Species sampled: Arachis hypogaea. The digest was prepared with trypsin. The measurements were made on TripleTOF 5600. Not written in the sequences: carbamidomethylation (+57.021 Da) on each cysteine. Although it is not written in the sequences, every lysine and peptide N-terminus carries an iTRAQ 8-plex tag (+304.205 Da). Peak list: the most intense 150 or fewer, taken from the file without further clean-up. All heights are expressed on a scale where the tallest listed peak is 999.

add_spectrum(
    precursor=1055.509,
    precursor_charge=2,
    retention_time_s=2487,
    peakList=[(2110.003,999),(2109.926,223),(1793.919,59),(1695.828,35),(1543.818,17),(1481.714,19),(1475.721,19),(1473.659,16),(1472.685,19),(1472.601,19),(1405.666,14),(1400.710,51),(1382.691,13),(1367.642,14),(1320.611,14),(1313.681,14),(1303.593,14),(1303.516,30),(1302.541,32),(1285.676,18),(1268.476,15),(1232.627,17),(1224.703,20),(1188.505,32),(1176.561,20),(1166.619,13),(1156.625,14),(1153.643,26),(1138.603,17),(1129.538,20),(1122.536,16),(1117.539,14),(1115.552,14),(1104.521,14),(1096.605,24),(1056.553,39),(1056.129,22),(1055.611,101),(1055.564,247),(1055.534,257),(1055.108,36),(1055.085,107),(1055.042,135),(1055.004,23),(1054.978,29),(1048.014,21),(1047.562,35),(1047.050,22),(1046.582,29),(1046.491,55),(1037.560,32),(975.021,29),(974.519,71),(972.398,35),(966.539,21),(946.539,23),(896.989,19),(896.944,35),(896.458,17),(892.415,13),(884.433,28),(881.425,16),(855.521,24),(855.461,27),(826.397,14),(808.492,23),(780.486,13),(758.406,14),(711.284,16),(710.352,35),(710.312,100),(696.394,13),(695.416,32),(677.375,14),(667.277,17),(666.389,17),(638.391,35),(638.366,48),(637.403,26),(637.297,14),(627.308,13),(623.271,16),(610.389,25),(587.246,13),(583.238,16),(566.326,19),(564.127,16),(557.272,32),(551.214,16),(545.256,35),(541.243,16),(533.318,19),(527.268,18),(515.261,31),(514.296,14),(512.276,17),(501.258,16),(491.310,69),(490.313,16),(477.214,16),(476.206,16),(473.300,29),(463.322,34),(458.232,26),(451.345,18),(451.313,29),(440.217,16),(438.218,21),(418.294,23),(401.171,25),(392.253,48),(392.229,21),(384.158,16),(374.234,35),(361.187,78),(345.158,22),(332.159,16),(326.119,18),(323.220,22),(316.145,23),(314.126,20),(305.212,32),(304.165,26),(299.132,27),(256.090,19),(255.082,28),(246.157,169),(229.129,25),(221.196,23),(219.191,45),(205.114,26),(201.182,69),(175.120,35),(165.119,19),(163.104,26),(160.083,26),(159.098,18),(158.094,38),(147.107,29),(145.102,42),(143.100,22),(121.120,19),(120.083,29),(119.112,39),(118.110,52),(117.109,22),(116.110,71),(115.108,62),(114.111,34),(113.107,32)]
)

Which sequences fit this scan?
SVFGLNSEFDSFDDAR
Assignment confidence: 0.99
Also possible: n/a

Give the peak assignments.
| m/z | ion |
|---|---|
| 113.107 | tag reporter |
| 114.111 | tag reporter |
| 115.108 | tag reporter |
| 116.110 | tag reporter |
| 117.109 | tag reporter |
| 118.110 | tag reporter |
| 119.112 | tag reporter |
| 121.120 | tag reporter |
| 158.094 | y1-NH3 |
| 175.120 | y1 |
| 229.129 | y2-NH3 |
| 246.157 | y2 |
| 304.165 | int VFG |
| 305.212 | intact tag |
| 361.187 | y3 |
| 392.253 | b1 |
| 463.322 | a2 |
| 473.300 | b2-H2O |
| 476.206 | y4 |
| 491.310 | b2 |
| 610.389 | a3 |
| 623.271 | y5 |
| 638.391 | b3 |
| 695.416 | b4 |
| 710.312 | y6 |
| 808.492 | b5 |
| 972.398 | y8 |
| 1046.491 | p-H2O²⁺ |
| 1138.603 | b8 |
| 1188.505 | y10 |
| 1285.676 | b9 |
| 1302.541 | y11 |
| 1382.691 | b10-H2O |
| 1400.710 | b10 |
| 1472.601 | y13 |
| 2110.003 | p |

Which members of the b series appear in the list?
b1, b2, b3, b4, b5, b8, b9 and b10.

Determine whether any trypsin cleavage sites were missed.
It has none.

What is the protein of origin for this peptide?
Lipoxygenase (Ahy_A09g045487, A0A445BMH5), residues 302 to 317 (not unique: other genes encoding it, 4).